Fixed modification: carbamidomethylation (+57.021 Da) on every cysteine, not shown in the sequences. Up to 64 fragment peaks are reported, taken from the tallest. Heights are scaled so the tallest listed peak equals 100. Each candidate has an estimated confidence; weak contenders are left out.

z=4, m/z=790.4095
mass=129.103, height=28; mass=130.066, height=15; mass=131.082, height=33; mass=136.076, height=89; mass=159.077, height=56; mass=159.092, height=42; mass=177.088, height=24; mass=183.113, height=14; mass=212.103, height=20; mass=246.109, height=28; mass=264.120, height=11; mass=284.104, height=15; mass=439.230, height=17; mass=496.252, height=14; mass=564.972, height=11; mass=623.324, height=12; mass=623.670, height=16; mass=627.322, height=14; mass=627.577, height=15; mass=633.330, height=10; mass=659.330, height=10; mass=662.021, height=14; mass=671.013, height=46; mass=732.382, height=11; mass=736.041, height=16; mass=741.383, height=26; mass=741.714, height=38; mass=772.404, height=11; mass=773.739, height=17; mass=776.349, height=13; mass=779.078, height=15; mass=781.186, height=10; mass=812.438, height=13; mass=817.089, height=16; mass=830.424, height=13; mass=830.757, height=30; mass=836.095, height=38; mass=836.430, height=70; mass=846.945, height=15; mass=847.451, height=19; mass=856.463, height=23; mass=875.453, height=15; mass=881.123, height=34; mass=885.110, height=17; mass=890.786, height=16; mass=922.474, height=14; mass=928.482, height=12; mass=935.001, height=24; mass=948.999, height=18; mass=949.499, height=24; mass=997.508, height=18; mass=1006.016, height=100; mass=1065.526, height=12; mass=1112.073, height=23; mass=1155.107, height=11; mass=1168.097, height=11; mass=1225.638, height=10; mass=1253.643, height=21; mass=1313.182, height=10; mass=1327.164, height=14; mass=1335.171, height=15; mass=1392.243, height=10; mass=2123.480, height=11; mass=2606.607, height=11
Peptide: DLRLRGHQKEGYGLSWNPNLNGYLLSAS - 0.90
Mods: none; Theoretical neutral mass: 3157.6057 Da; Error: +1.0 ppm; Bond coverage: 10 of 27; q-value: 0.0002; Organism: Trichoplusia ni; Observed mass: 3157.609 Da; Order not shown by the fragments: D1-L14, S15-W16, P18-N19, A27-S28
Ions assigned: imm(Y) at 136.076, y2-H2O at 159.077, imm(W) at 159.092, y2 at 177.088, int. NP at 212.103, y3-H2O at 246.109, y3 at 264.120, int. NPNL at 439.230, int. PNLNG at 496.252, b17^3 at 671.013, b19^3 at 741.383, b19^3 isotope at 741.714, b20^3 at 779.078, b14^2 at 812.438, b21^3 at 817.089, b22^3 at 836.095, b22^3 isotope at 836.430, b15-H2O^2 at 846.945, b15-NH3^2 at 847.451, b16^2 at 948.999, b16^2 isotope at 949.499, b17-NH3^2 at 997.508, b17^2 at 1006.016, b20^2 at 1168.097, b22^2 at 1253.643, b23^2 at 1335.171

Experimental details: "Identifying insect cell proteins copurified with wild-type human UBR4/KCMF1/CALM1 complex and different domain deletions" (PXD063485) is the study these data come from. The biological source of the sample is Trichoplusia ni. Sample details: strain: High Five cells; material: purified recombinant human UBR4/KCMF1/CALM1 complex with copurified insect proteins; extract: HisTrap affinity and size-exclusion purification. Proteins were cut into peptides with Asp-N. Acquisition details: instrument Orbitrap Exploris 480, fragmentation HCD.